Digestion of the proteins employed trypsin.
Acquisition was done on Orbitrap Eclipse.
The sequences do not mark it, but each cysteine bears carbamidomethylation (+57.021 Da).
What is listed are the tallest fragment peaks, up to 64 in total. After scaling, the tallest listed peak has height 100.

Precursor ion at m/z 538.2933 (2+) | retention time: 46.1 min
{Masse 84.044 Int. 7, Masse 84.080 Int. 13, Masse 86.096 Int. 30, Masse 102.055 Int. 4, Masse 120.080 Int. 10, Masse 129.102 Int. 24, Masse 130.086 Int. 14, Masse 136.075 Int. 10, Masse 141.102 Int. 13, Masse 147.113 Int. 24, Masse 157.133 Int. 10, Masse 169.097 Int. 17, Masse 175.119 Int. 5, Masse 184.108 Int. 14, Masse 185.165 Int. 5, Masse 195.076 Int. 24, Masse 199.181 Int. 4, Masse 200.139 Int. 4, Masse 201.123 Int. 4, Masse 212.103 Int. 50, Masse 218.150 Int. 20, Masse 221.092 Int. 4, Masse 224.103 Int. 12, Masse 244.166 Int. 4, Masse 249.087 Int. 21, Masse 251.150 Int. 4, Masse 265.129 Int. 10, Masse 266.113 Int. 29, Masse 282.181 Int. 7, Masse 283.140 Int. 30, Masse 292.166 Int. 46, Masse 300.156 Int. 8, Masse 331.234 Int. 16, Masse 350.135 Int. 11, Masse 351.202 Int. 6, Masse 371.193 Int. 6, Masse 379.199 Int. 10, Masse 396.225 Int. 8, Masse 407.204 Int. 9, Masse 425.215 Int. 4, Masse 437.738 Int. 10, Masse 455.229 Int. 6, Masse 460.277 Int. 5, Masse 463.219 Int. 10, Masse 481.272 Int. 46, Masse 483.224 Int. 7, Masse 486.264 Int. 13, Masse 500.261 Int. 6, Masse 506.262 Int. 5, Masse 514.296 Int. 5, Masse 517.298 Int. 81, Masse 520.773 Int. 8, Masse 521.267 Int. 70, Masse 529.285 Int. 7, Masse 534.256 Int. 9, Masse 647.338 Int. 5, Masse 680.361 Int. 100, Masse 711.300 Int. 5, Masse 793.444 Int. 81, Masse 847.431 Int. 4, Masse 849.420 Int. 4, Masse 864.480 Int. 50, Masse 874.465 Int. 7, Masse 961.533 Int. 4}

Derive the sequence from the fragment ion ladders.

The precursor m/z of 538.2933 at charge 2+ translates to a neutral mass of 1074.572 Da.

Start at 19.018 (water plus a proton) and follow the y series from the C-terminus:
y1 147.113: +128.095 = K
y2 218.150: +71.037 = A
y3 331.234: +113.084 = L/I
y4 460.277: +129.043 = E
y5 517.298: +57.021 = G
y6 680.361: +163.063 = Y
y7 793.444: +113.083 = L/I
y8 864.480: +71.036 = A
y9 961.533: +97.053 = P
Step from the last y ion to MH+: 114.05 = N

b-ion series, N-terminus onward, starting at 1.007 (a proton):
b2 212.103: +211.096 = perhaps N + P (order unknown)
b3 283.140: +71.037 = A
b4 396.225: +113.085 = L/I

Peptide match NPALYGELAK; calc. mass 1074.571 Da. The steps do not tell L from I, so the letters chosen there are not shown by the ladders.

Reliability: 99%
Explained peaks:
  84.04 Imm-E-18
  84.08 Imm-K-17
  86.10 Imm-L/I
  102.06 Imm-E
  129.10 y1-18
  130.09 y1-17
  136.08 Imm-Y
  141.10 internal PA-28
  147.11 y1
  169.10 internal PA
  184.11 a2
  195.08 b2-17
  200.14 y2-18
  201.12 y2-17
  212.10 b2
  218.15 y2
  221.09 internal YG
  265.13 b3-18
  266.11 b3-17
  282.18 internal PAL
  283.14 b3
  300.16 internal GEL
  331.23 y3
  350.14 internal YGE
  371.19 internal GELA
  379.20 b4-17
  396.23 b4
  460.28 y4
  463.22 internal LYGE
  481.27 y9^2+
  517.30 y5
  529.29 precursor-18^2+
  680.36 y6
  793.44 y7
  864.48 y8
  961.53 y9